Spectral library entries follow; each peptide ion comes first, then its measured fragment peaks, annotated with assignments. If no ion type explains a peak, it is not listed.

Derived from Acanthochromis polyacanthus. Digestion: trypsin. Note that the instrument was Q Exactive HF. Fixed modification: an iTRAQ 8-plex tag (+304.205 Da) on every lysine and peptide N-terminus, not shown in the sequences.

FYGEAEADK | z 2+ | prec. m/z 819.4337
136.0760 = 1040 immonium Y
305.2092 = 3909 intact tag
424.2838 = 2564 a1
451.3161 = 8883 y1
452.2757 = 10000 b1
587.3482 = 1504 a2
615.3416 = 2734 b2
637.3796 = 2420 y3
672.3634 = 1026 b3
748.4125 = 402 y4-18
766.4233 = 880 y4
773.4159 = 428 a4
801.4052 = 3456 b4
837.4589 = 1125 y5
844.4492 = 390 a5
872.4431 = 1980 b5
1001.4902 = 1849 b6
1023.5227 = 1991 y7
1072.5250 = 766 b7
1169.5461 = 355 b8-18
1186.5742 = 2044 y8
1187.5555 = 4058 b8
Probability: 99%

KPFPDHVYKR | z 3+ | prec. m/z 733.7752
110.0715 = 4719 immonium H
112.0870 = 651 immonium R-17
175.1188 = 7778 y1
305.2094 = 7466 intact tag
369.2580 = 4742 b1^2
503.8084 = 5547 y5^2
597.3583 = 669 b5^2
609.8468 = 2080 y7^2
709.5087 = 1172 a1
731.9131 = 2317 y9^2
737.5073 = 10000 b1
770.4832 = 1700 y3
869.5438 = 1422 y4
1006.6050 = 4664 y5
1193.7043 = 1887 b5
1218.6931 = 2349 y7
1462.8044 = 3277 y9
Probability: 99%